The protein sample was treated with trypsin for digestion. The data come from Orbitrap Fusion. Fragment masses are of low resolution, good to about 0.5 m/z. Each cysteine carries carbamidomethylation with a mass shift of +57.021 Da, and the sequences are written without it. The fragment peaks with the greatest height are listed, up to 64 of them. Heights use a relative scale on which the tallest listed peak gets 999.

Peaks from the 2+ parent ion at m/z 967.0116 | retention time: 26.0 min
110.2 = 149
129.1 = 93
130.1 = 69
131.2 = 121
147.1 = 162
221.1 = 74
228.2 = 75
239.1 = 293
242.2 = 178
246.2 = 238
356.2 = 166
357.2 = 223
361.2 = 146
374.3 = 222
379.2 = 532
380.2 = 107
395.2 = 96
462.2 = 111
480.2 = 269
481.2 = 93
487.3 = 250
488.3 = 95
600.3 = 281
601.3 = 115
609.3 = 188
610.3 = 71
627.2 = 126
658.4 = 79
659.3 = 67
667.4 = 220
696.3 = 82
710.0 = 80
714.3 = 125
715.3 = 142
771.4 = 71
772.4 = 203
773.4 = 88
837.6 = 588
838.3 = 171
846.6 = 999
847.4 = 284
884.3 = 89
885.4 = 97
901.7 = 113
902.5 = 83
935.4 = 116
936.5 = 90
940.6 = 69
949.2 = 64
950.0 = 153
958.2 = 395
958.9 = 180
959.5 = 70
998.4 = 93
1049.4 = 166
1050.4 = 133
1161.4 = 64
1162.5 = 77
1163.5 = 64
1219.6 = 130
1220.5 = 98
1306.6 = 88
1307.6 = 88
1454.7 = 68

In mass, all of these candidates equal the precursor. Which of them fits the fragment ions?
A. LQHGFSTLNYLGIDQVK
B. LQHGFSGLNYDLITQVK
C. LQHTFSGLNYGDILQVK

The peptide is LQHTFSGLNYGDILQVK (C). How many b and y ions does each candidate match? 15 for A, 6 for B and 24 for C.

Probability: 0.99
Fragment annotation: y1-H2O at 129.1, y1 at 147.1, y2-H2O at 228.2, b2 at 242.2, y2 at 246.2, y3-H2O at 356.2, y3-NH3 at 357.2, b3-H2O at 361.2, y3 at 374.3, b3 at 379.2, b3 iso1 at 380.2, b4-H2O at 462.2, b4 at 480.2, b4 iso1 at 481.2, y4 at 487.3, y4 iso1 at 488.3, y5 at 600.3, y5 iso1 at 601.3, b5-H2O at 609.3, b5 at 627.2, b12-H2O++ at 658.4, b12++ at 667.4, b6-H2O at 696.3, b6 at 714.3, b7 at 771.4, y7 at 772.4, y7 iso1 at 773.4, y15-H2O++ at 837.6, y15++ at 846.6, b8 at 884.3, y8 at 935.4, precursor-H2O++ at 958.2, b9 at 998.4, y9 at 1049.4, y9 iso1 at 1050.4, b10 at 1161.4, y10 at 1162.5, y10 iso1 at 1163.5, y11 at 1219.6, y11 iso1 at 1220.5, y12 at 1306.6, y12 iso1 at 1307.6